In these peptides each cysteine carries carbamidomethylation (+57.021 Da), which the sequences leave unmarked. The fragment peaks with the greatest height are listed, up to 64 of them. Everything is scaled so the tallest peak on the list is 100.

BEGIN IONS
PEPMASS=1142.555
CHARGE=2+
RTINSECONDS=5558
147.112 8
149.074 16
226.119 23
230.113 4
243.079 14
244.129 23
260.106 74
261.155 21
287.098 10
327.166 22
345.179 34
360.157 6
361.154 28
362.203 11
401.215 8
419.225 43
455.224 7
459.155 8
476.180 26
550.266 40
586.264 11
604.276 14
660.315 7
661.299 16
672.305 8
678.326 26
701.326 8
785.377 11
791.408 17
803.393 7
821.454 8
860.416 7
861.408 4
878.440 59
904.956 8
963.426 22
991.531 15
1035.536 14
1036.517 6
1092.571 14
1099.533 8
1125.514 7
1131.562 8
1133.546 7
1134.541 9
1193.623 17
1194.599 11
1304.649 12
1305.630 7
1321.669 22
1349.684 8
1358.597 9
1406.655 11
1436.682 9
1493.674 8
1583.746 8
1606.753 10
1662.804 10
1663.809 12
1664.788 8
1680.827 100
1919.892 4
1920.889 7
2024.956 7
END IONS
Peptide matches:
  MQTDKPFDQTTISLQMGTNK	0.99
Molecular formula: C96H158N26O34S2
Share of listed intensity explained: 77%
Cleavages seen: 18 of 19
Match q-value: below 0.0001
Source protein: Calponin-3 (CNN3, Q15417)
Location: 193-212
Neutral mass: 2283.095 Da
Stretches of unproven order: M1-Q2
What each peak is:
1680.827  y15
260.106  b2
878.440  y8
419.225  y4
550.266  y5
345.179  y3-NH3
361.154  b3
678.326  y6
476.180  b4
244.129  y2-NH3
1321.669  y12
963.426  b8
261.155  y2
791.408  y7
1193.623  y11
661.299  y6-NH3
991.531  y9
243.079  b2-NH3
604.276  b5
1092.571  y10
1304.649  y12-NH3
1663.809  y15-NH3
1406.655  b12
586.264  b5-H2O
362.203  y3
1662.804  y15-H2O
1606.753  b14
1436.682  y13
401.215  y4-H2O
904.956  y16 2+
701.326  b6
1493.674  b13
147.112  y1
459.155  b4-NH3
860.416  y8-H2O
660.315  y6-H2O
1133.546  parent-H2O 2+
360.157  internal-PFD
230.113  internal-QT
861.408  y8-NH3

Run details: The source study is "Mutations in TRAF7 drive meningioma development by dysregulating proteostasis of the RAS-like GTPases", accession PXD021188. Biological source: Homo sapiens. Experimental condition: material: primary meningeal cells; extract: tryptic digest, total proteome. The digestion used trypsin. Which instrument? Q Exactive HF.